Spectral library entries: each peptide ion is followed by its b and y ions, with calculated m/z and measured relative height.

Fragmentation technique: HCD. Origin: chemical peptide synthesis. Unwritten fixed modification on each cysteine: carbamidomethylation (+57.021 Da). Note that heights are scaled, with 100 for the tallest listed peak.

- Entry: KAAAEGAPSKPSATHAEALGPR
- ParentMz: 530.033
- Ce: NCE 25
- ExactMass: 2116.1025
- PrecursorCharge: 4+
	200.139 , 5 = b2
	329.193 , 8 = y3
	342.214 , 3 = b4
	402.879 , 25 = y12+++
	425.730 , 7 = y8++
	442.277 , 9 = y4
	445.577 , 4 = y13+++
	456.251 , 5 = b10++
	468.913 , 32 = b15+++
	471.256 , 4 = b5
	492.592 , 21 = b16+++
	504.777 , 4 = b11++
	506.939 , 34 = y15+++
	511.773 , 10 = y10++
	513.314 , 18 = y5
	528.278 , 8 = b6
	535.606 , 23 = b17+++
	549.625 , 16 = y17+++
	555.289 , 4 = y11++
	559.285 , 16 = b18+++
	592.639 , 10 = y18+++
	596.979 , 5 = b19+++
	599.315 , 28 = b7
	603.815 , 100 = y12++
	616.318 , 17 = y19+++
	639.997 , 55 = y20+++
	642.357 , 20 = y6
	663.676 , 82 = y21+++
	702.865 , 4 = b15++
	711.378 , 7 = y14++
	713.394 , 20 = y7
	759.905 , 23 = y15++
	783.400 , 15 = b9
	911.495 , 7 = b10

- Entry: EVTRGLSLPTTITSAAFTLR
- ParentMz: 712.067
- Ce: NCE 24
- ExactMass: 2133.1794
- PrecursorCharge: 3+
	175.119 , 1 = y1
	229.118 , 1 = b2
	288.203 , 3 = y2
	330.166 , 1 = b3
	389.251 , 2 = y3
	433.740 , 2 = y8++
	527.798 , 2 = b10++
	536.319 , 12 = y4
	578.322 , 15 = b11++
	607.356 , 16 = y5
	634.864 , 3 = b12++
	639.856 , 9 = y12++
	678.393 , 16 = y6
	685.388 , 10 = b13++
	743.405 , 5 = b7
	765.425 , 22 = y7
	856.489 , 26 = b8
	866.473 , 100 = y8
	979.557 , 6 = y9
	980.541 , 3 = b19++
	1054.589 , 4 = b10
	1080.605 , 3 = y10
	1155.637 , 6 = b11
	1268.721 , 3 = b12

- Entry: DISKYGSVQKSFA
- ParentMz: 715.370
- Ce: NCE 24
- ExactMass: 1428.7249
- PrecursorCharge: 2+
	229.118 , 28 = b2
	237.123 , 16 = y2
	316.150 , 16 = b3
	324.155 , 9 = y3
	444.245 , 19 = b4
	452.250 , 33 = y4
	489.748 , 2 = b9++
	553.796 , 12 = b10++
	557.798 , 27 = y10++
	580.309 , 23 = y5
	597.312 , 72 = b11++
	601.314 , 100 = y11++
	607.309 , 31 = b5
	657.856 , 38 = y12++
	664.330 , 13 = b6
	670.846 , 91 = b12++
	679.377 , 10 = y6
	751.362 , 10 = b7
	766.409 , 10 = y7
	823.431 , 45 = y8
	850.430 , 21 = b8
	978.489 , 31 = b9
	986.494 , 59 = y9
	1106.584 , 24 = b10
	1114.589 , 8 = y10
	1193.616 , 5 = b11
	1201.621 , 19 = y11

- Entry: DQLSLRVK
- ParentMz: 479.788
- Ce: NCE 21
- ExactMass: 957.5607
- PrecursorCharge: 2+
	147.113 , 8 = y1
	244.093 , 94 = b2
	246.181 , 5 = y2
	357.177 , 17 = b3
	358.245 , 7 = y6++
	402.282 , 8 = y3
	422.274 , 34 = y7++
	444.209 , 5 = b4
	515.366 , 15 = y4
	602.398 , 85 = y5
	713.394 , 10 = b6
	715.482 , 100 = y6
	812.462 , 8 = b7

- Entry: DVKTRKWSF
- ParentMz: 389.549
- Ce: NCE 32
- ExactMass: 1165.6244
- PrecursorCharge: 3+
	166.086 , 50 = y1
	215.103 , 5 = b2
	253.118 , 16 = y2
	362.200 , 1 = y5++
	364.724 , 1 = b6++
	412.724 , 15 = y6++
	457.764 , 9 = b7++
	476.772 , 100 = y7++
	501.280 , 8 = b8++
	526.306 , 15 = y8++
	567.293 , 2 = y4
	600.346 , 3 = b5
	723.394 , 6 = y5
	728.441 , 4 = b6
	824.441 , 20 = y6
	952.536 , 2 = y7

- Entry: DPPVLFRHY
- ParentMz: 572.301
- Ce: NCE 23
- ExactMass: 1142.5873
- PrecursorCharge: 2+
	182.081 , 1 = y1
	213.087 , 6 = b2
	310.140 , 2 = b3
	319.140 , 1 = y2
	368.200 , 1 = y5++
	409.208 , 2 = b4
	417.735 , 1 = y6++
	466.261 , 12 = y7++
	475.241 , 1 = y3
	481.764 , 2 = b8++
	514.787 , 100 = y8++
	522.292 , 2 = b5
	622.310 , 4 = y4
	669.361 , 1 = b6
	735.394 , 5 = y5
	825.462 , 1 = b7
	834.462 , 3 = y6
	931.515 , 17 = y7
	962.521 , 1 = b8

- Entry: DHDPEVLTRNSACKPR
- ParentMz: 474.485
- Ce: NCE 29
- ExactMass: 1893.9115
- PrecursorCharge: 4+
	175.119 , 36 = y1
	253.093 , 50 = b2
	272.172 , 32 = y2
	368.120 , 51 = b3
	400.267 , 11 = y3
	434.575 , 21 = y11+++
	509.940 , 50 = y13+++
	532.262 , 21 = b9++
	545.283 , 69 = y9++
	548.283 , 46 = y14+++
	560.297 , 34 = y4
	589.283 , 47 = b10++
	594.215 , 42 = b5
	601.825 , 100 = y10++
	632.799 , 20 = b11++
	651.359 , 51 = y11++
	668.318 , 11 = b12++
	693.284 , 30 = b6
	715.880 , 18 = y12++
	748.333 , 14 = b13++

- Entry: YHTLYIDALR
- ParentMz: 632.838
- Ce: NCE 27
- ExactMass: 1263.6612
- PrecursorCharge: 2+
	175.119 , 3 = y1
	288.203 , 1 = y2
	301.130 , 89 = b2
	359.240 , 11 = y3
	402.177 , 18 = b3
	474.267 , 4 = y4
	515.261 , 3 = b4
	551.306 , 30 = y9++
	587.351 , 8 = y5
	678.325 , 3 = b5
	750.414 , 23 = y6
	791.409 , 1 = b6
	863.499 , 32 = y7
	906.436 , 2 = b7
	964.546 , 100 = y8
	977.473 , 1 = b8
	1090.557 , 1 = b9
	1101.605 , 1 = y9

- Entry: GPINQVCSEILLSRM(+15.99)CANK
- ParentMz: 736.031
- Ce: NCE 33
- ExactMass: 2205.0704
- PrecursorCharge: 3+
	147.113 , 21 = y1
	155.081 , 100 = b2
	261.156 , 12 = y2
	268.166 , 29 = b3
	332.193 , 4 = y3
	382.208 , 16 = b4
	492.223 , 2 = y4
	510.267 , 9 = b5
	611.326 , 11 = y10++
	719.363 , 14 = y12++
	795.360 , 4 = y6
	799.378 , 43 = y13++
	848.913 , 24 = y14++
	882.392 , 18 = y7
	912.942 , 9 = y15++
	937.950 , 28 = b16++
	969.963 , 36 = y16++
	985.441 , 4 = b9
	995.476 , 18 = y8
	1026.505 , 9 = y17++
	1108.560 , 13 = y9
	1221.644 , 3 = y10

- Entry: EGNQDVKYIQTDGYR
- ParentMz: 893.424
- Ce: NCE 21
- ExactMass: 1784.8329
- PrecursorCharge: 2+
	395.204 , 93 = y3
	544.200 , 38 = b5
	611.278 , 17 = y5
	643.268 , 25 = b6
	739.337 , 35 = y6
	828.902 , 38 = y14++
	852.421 , 36 = y7
	1015.484 , 32 = y8
	1047.510 , 24 = b9
	1143.579 , 34 = y9
	1242.648 , 46 = y10
	1357.675 , 23 = y11
	1391.644 , 100 = b12

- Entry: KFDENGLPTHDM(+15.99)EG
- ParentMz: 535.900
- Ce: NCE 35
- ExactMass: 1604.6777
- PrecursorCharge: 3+
	205.082 , 4 = y2
	276.171 , 7 = b2
	317.645 , 14 = b5++
	346.156 , 11 = b6++
	352.117 , 5 = y3
	391.198 , 10 = b3
	401.655 , 27 = y7++
	467.144 , 3 = y4
	520.240 , 24 = b4
	604.203 , 24 = y5
	627.791 , 7 = b11++
	634.283 , 6 = b5
	691.305 , 100 = b6
	705.251 , 9 = y6
	739.299 , 14 = y13++
	802.304 , 88 = y7
	804.389 , 5 = b7

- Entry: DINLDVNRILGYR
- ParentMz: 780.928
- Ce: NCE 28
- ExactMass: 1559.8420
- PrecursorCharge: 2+
	175.119 , 14 = y1
	229.118 , 5 = b2
	338.182 , 1 = y2
	343.161 , 12 = b3
	395.204 , 4 = y3
	456.245 , 3 = b4
	495.796 , 59 = y8++
	508.288 , 4 = y4
	553.309 , 2 = y9++
	571.272 , 2 = b5
	609.851 , 4 = y10++
	621.372 , 4 = y5
	666.873 , 6 = y11++
	670.341 , 1 = b6
	723.415 , 100 = y12++
	940.485 , 3 = b8
	1053.569 , 3 = b9
	1166.653 , 5 = b10
	1223.674 , 2 = b11
	1386.738 , 5 = b12